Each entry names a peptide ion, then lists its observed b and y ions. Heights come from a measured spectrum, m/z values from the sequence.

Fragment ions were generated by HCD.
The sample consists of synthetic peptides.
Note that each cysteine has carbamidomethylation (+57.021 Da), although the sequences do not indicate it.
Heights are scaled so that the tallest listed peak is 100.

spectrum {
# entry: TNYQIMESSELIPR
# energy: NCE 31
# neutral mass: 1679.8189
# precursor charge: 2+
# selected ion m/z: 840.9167
#ProductMz RA label
175.119 12 y1
216.098 69 b2
272.172 64 y2
379.161 30 b3
385.256 14 y3
498.340 14 y4
507.220 21 b4
620.304 10 b5
627.382 6 y5
714.414 12 y6
751.344 1 b6
801.446 37 y7
930.489 43 y8
1061.530 100 y9
1174.614 54 y10
1302.672 17 y11
1465.736 6 y12
}

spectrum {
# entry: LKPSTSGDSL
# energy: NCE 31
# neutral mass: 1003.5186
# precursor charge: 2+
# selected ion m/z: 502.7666
#ProductMz RA label
132.102 68 y1
219.134 60 y2
242.186 64 b2
478.214 6 y5
579.262 6 y6
763.347 100 y8
786.399 39 b8
873.431 31 b9
891.442 19 y9
}

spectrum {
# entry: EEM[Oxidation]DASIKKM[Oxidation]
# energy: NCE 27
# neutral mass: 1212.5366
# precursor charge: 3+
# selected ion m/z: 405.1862
#ProductMz RA label
166.053 27 y1
268.167 5 y4 2+
294.148 12 y2
311.683 39 y5 2+
347.202 36 y6 2+
404.715 100 y7 2+
422.243 22 y3
478.233 37 y8 2+
535.327 9 y4
542.754 6 y9 2+
622.359 22 y5
693.396 6 y6
808.423 3 y7
}

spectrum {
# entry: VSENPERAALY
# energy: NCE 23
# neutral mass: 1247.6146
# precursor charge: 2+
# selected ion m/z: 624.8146
#ProductMz RA label
182.081 55 y1
187.108 18 b2
295.165 64 y2
316.150 9 b3
366.202 4 y3
410.222 7 y7 2+
430.193 34 b4
437.239 4 y4
442.217 8 b8 2+
467.243 7 y8 2+
477.736 68 b9 2+
527.246 2 b5
531.764 19 y9 2+
534.278 93 b10 2+
575.280 11 y10 2+
593.341 6 y5
656.289 2 b6
722.383 4 y6
812.390 9 b7
819.436 97 y7
883.427 10 b8
933.479 36 y8
954.464 100 b9
1062.521 19 y9
1067.548 48 b10
1149.553 14 y10
}

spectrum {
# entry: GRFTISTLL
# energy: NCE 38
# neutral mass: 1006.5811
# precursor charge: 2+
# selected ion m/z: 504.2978
#ProductMz RA label
132.102 51 y1
214.130 10 b2
245.186 25 y2
361.198 4 b3
462.246 38 b4
575.330 25 b5
662.362 25 b6
763.410 100 b7
876.494 15 b8
}

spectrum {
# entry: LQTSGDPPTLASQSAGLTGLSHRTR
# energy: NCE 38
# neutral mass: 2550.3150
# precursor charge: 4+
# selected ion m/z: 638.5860
#ProductMz RA label
175.119 48 y1
242.150 69 b2
276.167 10 y2
343.198 15 b3
413.736 10 y7 2+
464.260 15 y8 2+
549.312 42 y10 2+
552.304 10 y16 3+
584.831 55 y11 2+
602.278 32 b6
628.347 85 y12 2+
650.689 16 y19 3+
692.376 46 y13 2+
735.892 100 y14 2+
771.411 83 y15 2+
827.953 31 y16 2+
878.477 37 y17 2+
897.431 22 b9
927.003 31 y18 2+
927.512 41 y8
975.529 17 y19 2+
1010.515 7 b10
1081.552 7 b11
}

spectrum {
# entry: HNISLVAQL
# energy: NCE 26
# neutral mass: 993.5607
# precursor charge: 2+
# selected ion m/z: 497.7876
#ProductMz RA label
132.102 13 y1
252.109 5 b2
260.160 14 y2
283.158 2 b5 2+
331.198 8 y3
332.692 24 b6 2+
365.193 7 b3
368.211 28 b7 2+
452.225 6 b4
565.309 45 b5
664.378 100 b6
735.415 43 b7
863.473 18 b8
}

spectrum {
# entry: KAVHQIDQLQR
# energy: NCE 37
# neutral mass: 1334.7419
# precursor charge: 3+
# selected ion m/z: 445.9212
#ProductMz RA label
175.119 56 y1
200.139 2 b2
218.637 42 b4 2+
282.666 13 b5 2+
299.208 5 b3
303.178 32 y2
396.722 5 b7 2+
416.262 40 y3
436.267 43 b4
519.278 22 y8 2+
544.320 100 y4
564.325 13 b5
568.812 1 y9 2+
604.331 2 y10 2+
659.347 99 y5
677.409 1 b6
772.431 52 y6
792.436 3 b7
900.490 36 y7
920.495 1 b8
1037.549 4 y8
}

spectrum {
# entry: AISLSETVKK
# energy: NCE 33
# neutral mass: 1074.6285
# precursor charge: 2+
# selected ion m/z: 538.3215
#ProductMz RA label
147.113 6 y1
185.128 27 b2
272.160 12 b3
275.208 15 y2
346.203 2 y6 2+
374.276 6 y3
402.745 2 y7 2+
446.261 13 y8 2+
475.324 8 y4
502.803 3 y9 2+
604.366 7 y5
691.398 44 y6
804.483 17 y7
891.515 100 y8
1004.599 1 y9
}

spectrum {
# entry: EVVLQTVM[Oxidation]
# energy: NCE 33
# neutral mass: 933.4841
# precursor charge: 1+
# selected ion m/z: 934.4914
#ProductMz RA label
166.053 70 y1
229.118 70 b2
265.122 42 y2
328.187 100 b3
366.169 17 y3
441.271 26 b4
494.228 13 y4
569.329 7 b5
607.312 6 y5
670.377 8 b6
}

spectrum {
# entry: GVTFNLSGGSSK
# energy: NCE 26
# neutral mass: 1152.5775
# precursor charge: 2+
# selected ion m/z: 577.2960
#ProductMz RA label
147.113 2 y1
157.097 29 b2
234.145 4 y2
258.145 33 b3
321.177 4 y3
375.193 2 y8 2+
378.198 5 y4
405.213 3 b4
435.220 23 y5
448.727 8 y9 2+
499.251 48 y10 2+
519.256 4 b5
522.252 75 y6
548.785 2 y11 2+
632.340 5 b6
635.336 42 y7
719.372 2 b7
749.379 100 y8
896.447 60 y9
997.495 68 y10
}

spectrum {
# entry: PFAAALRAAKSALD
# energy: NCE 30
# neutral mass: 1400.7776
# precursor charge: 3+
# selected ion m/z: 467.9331
#ProductMz RA label
134.045 8 y1
245.128 27 b2
247.129 19 y2
316.166 10 b3
318.166 2 y3
364.216 1 b7 2+
387.203 2 b4
399.735 1 b8 2+
405.198 2 y4
435.253 1 b9 2+
458.240 2 b5
472.780 2 y9 2+
508.298 7 y10 2+
533.293 4 y5
542.817 7 b11 2+
543.817 18 y11 2+
578.335 8 b12 2+
579.336 100 y12 2+
604.330 1 y6
652.870 95 y13 2+
675.367 2 y7
831.468 2 y8
869.499 2 b9
944.552 1 y9
997.594 1 b10
1015.589 2 y10
1086.627 3 y11
}

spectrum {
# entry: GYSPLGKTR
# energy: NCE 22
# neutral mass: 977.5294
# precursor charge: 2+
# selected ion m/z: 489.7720
#ProductMz RA label
175.119 2 y1
221.092 25 b2
276.167 3 y2
308.124 24 b3
336.214 82 y6 2+
379.730 100 y7 2+
404.262 2 y3
461.283 15 y4
518.261 2 b5
574.367 6 y5
671.420 55 y6
758.452 25 y7
804.425 2 b8
}

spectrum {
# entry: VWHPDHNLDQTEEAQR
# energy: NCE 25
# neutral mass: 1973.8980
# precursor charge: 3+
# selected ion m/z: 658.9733
#ProductMz RA label
175.119 5 y1
286.155 15 b2
374.215 7 y3
423.214 41 b3
431.207 2 y7 2+
443.701 24 b7 2+
500.243 16 b8 2+
503.257 14 y4
557.757 29 b9 2+
602.284 5 y10 2+
621.786 21 b10 2+
632.300 19 y5
670.813 3 y11 2+
672.310 12 b11 2+
728.327 6 y12 2+
733.348 29 y6
736.831 5 b12 2+
772.353 3 b6
776.853 100 y13 2+
801.353 3 b13 2+
836.871 14 b14 2+
845.382 59 y14 2+
861.406 19 y7
886.395 3 b7
938.422 2 y15 2+
976.433 29 y8
1089.517 6 y9
1114.506 6 b9
1203.560 3 y10
1242.565 2 b10
}